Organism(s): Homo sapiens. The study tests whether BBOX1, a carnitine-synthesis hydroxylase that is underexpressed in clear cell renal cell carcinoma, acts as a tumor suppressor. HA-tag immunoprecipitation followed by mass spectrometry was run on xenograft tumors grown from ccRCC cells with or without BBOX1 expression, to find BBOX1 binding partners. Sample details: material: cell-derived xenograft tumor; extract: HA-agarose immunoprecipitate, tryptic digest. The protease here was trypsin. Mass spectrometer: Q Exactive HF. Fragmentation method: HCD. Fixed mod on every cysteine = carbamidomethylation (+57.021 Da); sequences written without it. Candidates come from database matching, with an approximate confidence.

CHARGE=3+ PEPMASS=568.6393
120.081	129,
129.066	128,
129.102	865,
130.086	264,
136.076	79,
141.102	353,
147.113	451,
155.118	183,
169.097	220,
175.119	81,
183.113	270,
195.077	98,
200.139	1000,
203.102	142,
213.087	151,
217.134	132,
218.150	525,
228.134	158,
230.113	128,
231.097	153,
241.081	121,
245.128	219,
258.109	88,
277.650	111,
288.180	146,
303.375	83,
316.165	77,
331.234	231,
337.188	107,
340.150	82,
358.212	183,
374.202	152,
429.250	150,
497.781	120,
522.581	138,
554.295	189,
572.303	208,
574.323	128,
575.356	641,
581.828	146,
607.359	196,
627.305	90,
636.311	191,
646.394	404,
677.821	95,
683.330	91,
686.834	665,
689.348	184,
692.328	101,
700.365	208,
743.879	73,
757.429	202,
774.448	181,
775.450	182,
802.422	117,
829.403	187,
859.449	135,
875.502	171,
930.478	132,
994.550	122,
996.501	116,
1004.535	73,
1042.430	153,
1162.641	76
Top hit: KSTGPTQETQAPFIAK
Reliability: almost certain, 99%
Modifications: none
Formula: C75H122N20O25
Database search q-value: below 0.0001
Taxon: Homo sapiens
Fragment matches: 147.113: y1, 218.150: y2, 331.234: y3, 575.356: y5, 288.180: y5++, 646.394: y6, 774.448: y7, 875.502: y8, 1004.535: y9, 374.202: b4, 572.303: b6, 700.365: b7, 829.403: b8, 743.879: b14++, 129.102: y1-H2O, 130.086: y1-NH3, 200.139: y2-H2O, 757.429: y7-NH3, 429.250: y8-H2O++, 554.295: b6-H2O, 277.650: b6-H2O++, 683.330: b7-NH3, 316.165: int APF, 358.212: int PFI, 120.081: Imm-F, 775.450: y7 M+1